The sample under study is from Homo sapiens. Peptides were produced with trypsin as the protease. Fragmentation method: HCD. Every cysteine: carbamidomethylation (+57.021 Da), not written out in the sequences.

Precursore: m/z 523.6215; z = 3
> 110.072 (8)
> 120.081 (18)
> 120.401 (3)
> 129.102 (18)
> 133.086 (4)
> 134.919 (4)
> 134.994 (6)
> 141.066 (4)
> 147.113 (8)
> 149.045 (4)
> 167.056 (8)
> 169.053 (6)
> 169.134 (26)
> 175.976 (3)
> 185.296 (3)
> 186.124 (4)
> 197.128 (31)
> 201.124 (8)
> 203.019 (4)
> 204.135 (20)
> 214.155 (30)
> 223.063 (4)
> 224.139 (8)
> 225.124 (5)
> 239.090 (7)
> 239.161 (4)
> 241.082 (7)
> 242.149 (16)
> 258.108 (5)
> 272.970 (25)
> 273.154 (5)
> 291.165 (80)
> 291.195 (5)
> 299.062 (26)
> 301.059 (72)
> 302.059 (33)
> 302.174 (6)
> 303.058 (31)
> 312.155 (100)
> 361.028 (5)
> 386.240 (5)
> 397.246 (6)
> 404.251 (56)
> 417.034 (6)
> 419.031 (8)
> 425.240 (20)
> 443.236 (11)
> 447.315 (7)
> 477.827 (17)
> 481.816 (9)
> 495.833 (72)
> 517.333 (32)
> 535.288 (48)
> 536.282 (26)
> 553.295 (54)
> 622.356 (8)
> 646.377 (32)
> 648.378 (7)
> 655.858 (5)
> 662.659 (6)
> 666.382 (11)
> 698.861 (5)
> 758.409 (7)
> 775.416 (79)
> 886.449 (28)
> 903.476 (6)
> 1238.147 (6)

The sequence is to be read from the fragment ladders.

Taking the precursor at m/z 523.6215 with its charge of 3+, we get a neutral mass of 1567.843 Da.

For the y series, read from the C-terminus and start from water plus a proton (19.018):
y1 147.113: +128.095 = K
y2 204.135: +57.022 = G
y3 291.165: +87.030 = S
y4 404.251: +113.086 = L/I
y5 517.333: +113.082 = L/I
y6 646.377: +129.044 = E
y7 775.416: +129.039 = E
y8 903.476: +128.060 = Q
From the final y ion to the whole peptide (MH+): 665.37 = residues left unassigned

Take a proton (1.007) as the start and read the b series from the N-terminus:
b2 242.149: +241.142 = a gap, perhaps L/I + Q
b 553.295: +311.146 = residues left unassigned
b 666.382: +113.087 = L/I

The steps fix <gap 241.142><gap 311.146>LQEELLSGK, where a mass stands for residues that they leave open. Mass does not tell L from I, so L stands for either.

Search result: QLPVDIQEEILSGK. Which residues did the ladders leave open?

241.142: QL, 241.143 by calculation
311.146: PVD, 311.148 by calculation
Its calculated mass is 1567.846 Da, and the precursor gives 1567.843.

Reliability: 99%
Ions assigned:
312.155  internal-PVD
291.165  y3
775.416  y7
404.251  y4
553.295  b5
535.288  b5-H2O
517.333  y5
646.377  y6
197.128  internal-PV
214.155  a2
886.449  y8-NH3
169.134  internal-PV-CO
425.240  internal-LPVD
204.135  y2
129.102  y1-H2O
242.149  b2
666.382  b6
443.236  y8-H2O++
224.139  b2-H2O
201.124  internal-LS
147.113  y1
648.378  b6-H2O
903.476  y8
258.108  internal-QE
386.240  y4-H2O
273.154  y3-H2O
225.124  b2-NH3
186.124  y2-H2O